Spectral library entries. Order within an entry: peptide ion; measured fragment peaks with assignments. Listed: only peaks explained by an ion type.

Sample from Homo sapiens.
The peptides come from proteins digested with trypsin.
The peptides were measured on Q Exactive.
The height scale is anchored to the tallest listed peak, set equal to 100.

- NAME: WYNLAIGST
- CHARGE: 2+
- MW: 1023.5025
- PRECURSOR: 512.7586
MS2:
102.055	20 "y1-H2O"
117.066	7 "internal GS-CO"
120.066	100 "y1"
136.076	32 "immonium Y"
145.061	19 "internal GS"
159.092	52 "immonium W"
171.112	5 "internal IG"
185.128	5 "internal LA"
189.087	35 "y2-H2O"
200.139	6 "internal NL-CO"
207.098	22 "y2"
228.134	16 "internal NL"
246.108	35 "y3-H2O"
258.145	5 "internal IGS"
264.119	4 "y3"
278.112	6 "internal YN"
299.172	25 "internal NLA"
322.154	29 "a2"
350.148	14 "b2"
359.192	5 "y4-H2O"
391.195	14 "internal YNL"
447.163	4 "b3-NH3"
462.232	6 "internal YNLA"
464.191	15 "b3"
560.252	4 "b4-NH3"
577.275	5 "b4"
631.287	13 "b5-NH3"
648.312	12 "b5"
Estimated probability: 99%

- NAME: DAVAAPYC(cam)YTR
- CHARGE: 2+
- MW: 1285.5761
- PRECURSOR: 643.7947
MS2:
115.087	4 "internal AA-CO"
136.075	4 "immonium Y"
143.081	5 "internal AA"
143.118	8 "internal AV-CO"
159.077	17 "a2"
171.113	17 "internal AV"
175.119	29 "y1"
187.071	55 "b2"
242.149	6 "internal AVA"
258.144	7 "a3"
268.127	2 "b3-H2O"
276.166	2 "y2"
286.139	60 "b3"
357.176	28 "b4"
400.217	6 "a5"
421.150	4 "internal PYC(cam)"
428.213	5 "b5"
430.191	19 "y6^2+"
439.230	3 "y3"
465.708	2 "y7^2+"
599.258	6 "y4"
762.324	7 "y5"
842.349	5 "y6-NH3"
859.374	100 "y6"
930.412	35 "y7"
1001.449	50 "y8"
Estimated probability: 99%